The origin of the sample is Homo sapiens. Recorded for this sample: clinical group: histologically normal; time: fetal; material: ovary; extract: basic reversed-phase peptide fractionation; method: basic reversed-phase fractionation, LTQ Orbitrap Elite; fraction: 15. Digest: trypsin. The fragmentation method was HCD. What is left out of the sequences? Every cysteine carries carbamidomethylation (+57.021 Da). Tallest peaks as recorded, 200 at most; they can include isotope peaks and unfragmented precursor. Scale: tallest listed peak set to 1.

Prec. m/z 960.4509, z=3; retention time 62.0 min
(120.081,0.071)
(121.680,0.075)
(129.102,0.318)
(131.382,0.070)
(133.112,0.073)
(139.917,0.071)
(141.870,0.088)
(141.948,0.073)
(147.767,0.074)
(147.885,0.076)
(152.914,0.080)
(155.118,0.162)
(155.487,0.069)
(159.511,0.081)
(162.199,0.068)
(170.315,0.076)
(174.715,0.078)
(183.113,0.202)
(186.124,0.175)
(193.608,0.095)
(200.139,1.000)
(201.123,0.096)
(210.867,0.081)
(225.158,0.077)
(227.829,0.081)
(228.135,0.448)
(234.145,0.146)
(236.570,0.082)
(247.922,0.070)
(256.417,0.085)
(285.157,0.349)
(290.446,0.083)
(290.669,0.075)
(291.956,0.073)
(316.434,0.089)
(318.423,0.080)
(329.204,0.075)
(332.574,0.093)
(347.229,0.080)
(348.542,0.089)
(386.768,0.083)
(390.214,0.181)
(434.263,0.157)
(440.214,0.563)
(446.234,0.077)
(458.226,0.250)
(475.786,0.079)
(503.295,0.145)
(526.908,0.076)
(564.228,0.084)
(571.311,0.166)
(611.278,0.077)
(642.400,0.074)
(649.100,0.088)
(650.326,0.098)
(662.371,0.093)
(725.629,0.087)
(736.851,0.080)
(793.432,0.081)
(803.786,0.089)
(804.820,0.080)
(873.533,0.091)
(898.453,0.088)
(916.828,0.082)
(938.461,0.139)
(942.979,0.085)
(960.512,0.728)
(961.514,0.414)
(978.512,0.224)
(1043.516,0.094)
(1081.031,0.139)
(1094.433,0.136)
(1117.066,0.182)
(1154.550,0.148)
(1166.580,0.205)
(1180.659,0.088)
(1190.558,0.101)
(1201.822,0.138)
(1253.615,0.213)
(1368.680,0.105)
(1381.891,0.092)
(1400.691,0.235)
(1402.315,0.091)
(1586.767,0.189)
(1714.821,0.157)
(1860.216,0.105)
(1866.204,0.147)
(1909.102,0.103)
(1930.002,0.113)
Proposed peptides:
- NLGM[+15.9949]TDAFELGKADFSGMSQTDLSLSK (99%)
Elemental formula: C122H195N31O45S2
Source protein: Serpin B6 (SERPINB6, P35237)
Species: Homo sapiens
Order not shown by the fragments: N1-L2, M4-A7, F8-E9, L10-G11, A13-D14, G17-M18, S19-T21, D22-L23, S26-K27
Annotation: F immonium 120.081, y1-H2O 129.102, a2 200.139, b2 228.135, y2 234.145, b3 285.157, y3 347.229, y4 434.263, internal-QTDL 458.226, y6 662.371, y18^2+ 942.979, y9 978.512, y20^2+ 1081.031, y11 1166.580, y12 1253.615, y13 1400.691, y15 1586.767, y16 1714.821